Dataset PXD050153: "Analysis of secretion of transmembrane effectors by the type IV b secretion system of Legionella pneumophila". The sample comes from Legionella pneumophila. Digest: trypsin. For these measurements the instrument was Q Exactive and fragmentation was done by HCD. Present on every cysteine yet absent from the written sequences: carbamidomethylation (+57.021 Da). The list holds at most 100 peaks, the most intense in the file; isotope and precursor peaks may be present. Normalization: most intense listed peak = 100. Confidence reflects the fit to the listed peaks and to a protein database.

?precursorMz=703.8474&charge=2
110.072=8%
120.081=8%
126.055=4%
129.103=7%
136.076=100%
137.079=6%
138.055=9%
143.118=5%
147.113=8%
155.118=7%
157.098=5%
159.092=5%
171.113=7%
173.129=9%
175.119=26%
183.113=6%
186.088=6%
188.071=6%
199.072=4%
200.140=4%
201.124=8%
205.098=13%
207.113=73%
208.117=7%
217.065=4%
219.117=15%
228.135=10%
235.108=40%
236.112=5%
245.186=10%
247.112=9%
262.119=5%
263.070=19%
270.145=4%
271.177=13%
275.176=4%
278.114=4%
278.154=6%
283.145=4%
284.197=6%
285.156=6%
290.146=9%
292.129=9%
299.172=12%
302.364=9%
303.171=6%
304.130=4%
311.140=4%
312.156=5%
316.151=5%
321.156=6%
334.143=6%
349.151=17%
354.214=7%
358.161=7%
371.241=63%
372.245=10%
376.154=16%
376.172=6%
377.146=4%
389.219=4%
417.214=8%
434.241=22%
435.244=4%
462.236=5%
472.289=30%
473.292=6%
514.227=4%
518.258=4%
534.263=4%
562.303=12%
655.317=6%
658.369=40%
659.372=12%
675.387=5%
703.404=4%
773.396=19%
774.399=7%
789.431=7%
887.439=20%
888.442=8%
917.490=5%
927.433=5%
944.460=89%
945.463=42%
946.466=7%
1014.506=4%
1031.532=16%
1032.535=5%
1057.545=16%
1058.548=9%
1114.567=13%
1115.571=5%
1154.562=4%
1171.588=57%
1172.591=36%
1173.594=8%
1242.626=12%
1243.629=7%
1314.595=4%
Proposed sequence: M(+15.99)DINQNLGNLMK (0.90)
Modified residues: oxidation on M1
Elemental formula: C57H99N17O20S2
Share of listed intensity explained: 11%
Bonds covered: 8 of 11
Peaks accounted for: 129.10 y1-H2O, 147.11 y1, 199.07 b2-CH4SO, 263.07 b2, 278.15 y2, 312.16 b3-CH4SO, 376.15 b3, 562.30 y5, 675.39 y6, 789.43 y7, 917.49 y8, 1014.51 y9-NH3, 1031.53 y9, 1032.54 y9 M+1, 1242.63 y11-NH3, 1243.63 y11-NH3 M+1
Likely also present: YAGGLGNDWTPVR (2+), giving 175.12 y1, 235.11 b2, 292.13 b3, 349.15 b4, 371.24 y3, 462.24 b5, 472.29 y4, 658.37 y5, 773.40 y6, 887.44 y7, 944.46 y8, 1057.55 y9, 1114.57 y10, 1171.59 y11